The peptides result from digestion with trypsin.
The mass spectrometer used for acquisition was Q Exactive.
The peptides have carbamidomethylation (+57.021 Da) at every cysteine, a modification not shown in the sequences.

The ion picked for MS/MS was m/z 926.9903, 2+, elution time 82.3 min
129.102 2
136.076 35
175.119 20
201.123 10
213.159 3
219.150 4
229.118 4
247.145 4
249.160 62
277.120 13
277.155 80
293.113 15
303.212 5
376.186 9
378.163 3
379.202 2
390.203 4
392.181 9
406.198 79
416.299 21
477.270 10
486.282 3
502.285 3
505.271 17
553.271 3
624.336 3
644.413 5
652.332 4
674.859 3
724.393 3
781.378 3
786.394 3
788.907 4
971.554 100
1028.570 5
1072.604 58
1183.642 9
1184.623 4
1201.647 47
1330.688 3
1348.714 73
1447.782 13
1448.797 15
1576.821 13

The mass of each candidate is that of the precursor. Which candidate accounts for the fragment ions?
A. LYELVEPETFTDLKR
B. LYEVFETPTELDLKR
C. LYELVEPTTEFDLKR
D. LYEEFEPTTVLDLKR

Answer: B
The number of matched b and y ions is 10 for A, 19 for B, 10 for C and 10 for D.

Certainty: high, 99%
Peaks accounted for:
immonium Y	136.076
y1	175.119
internal EV-CO	201.123
internal VF-CO	219.150
internal EV	229.118
internal VF	247.145
a2	249.160
internal FE	277.120
b2	277.155
internal YE	293.113
y2	303.212
internal EVF	376.186
internal YEV	392.181
b3	406.198
y3	416.299
y8-H2O++	477.270
y8++	486.282
b4	505.271
a5	624.336
y5	644.413
b5	652.332
y11++	674.859
y12++	724.393
b6	781.378
y13++	788.907
y8	971.554
y9	1072.604
y10-H2O	1183.642
y10-NH3	1184.623
y10	1201.647
y11-H2O	1330.688
y11	1348.714
y12	1447.782
y12 isotope	1448.797
y13	1576.821